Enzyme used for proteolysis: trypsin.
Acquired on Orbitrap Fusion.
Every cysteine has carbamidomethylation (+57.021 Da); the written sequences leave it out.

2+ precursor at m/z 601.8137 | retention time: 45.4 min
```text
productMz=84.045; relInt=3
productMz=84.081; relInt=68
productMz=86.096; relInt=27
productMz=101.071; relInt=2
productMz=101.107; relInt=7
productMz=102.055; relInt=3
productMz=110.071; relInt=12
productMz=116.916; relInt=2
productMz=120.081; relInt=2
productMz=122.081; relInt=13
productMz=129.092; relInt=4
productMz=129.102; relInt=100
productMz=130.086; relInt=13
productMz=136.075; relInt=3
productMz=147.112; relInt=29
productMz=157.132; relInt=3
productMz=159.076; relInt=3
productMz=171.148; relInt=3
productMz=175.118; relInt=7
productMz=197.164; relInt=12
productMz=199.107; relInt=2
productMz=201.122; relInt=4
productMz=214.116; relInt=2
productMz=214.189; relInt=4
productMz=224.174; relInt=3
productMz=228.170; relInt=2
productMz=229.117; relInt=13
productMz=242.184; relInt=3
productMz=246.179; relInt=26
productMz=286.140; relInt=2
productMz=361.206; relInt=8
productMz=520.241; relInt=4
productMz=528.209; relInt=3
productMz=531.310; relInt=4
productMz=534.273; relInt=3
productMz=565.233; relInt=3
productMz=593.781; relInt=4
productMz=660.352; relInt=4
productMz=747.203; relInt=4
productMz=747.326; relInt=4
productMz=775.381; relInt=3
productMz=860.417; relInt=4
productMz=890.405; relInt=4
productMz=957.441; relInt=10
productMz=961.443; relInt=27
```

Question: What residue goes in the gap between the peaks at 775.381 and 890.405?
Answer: Gap 115.024: aspartate (D), residue mass 115.027.

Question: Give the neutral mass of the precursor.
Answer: Applying (m/z − 1.00728) × 2 yields 1201.613 Da.

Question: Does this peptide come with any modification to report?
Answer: The answer is no.

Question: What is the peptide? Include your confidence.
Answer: KIADDEGIDVK
Estimated confidence: 99%

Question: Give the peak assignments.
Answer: 84.05 [imm. E-H2O]; 84.08 [imm. K-NH3]; 86.10 [imm. L/I]; 101.11 [a1]; 102.06 [imm. E]; 129.10 [y1-H2O]; 130.09 [y1-NH3]; 147.11 [y1]; 214.19 [a2]; 224.17 [b2-H2O]; 228.17 [y2-H2O]; 242.18 [b2]; 246.18 [y2]; 286.14 [GID internal]; 361.21 [y3]; 531.31 [y5]; 660.35 [y6]; 775.38 [y7]; 890.41 [y8]; 957.44 [b9]; 961.44 [y9]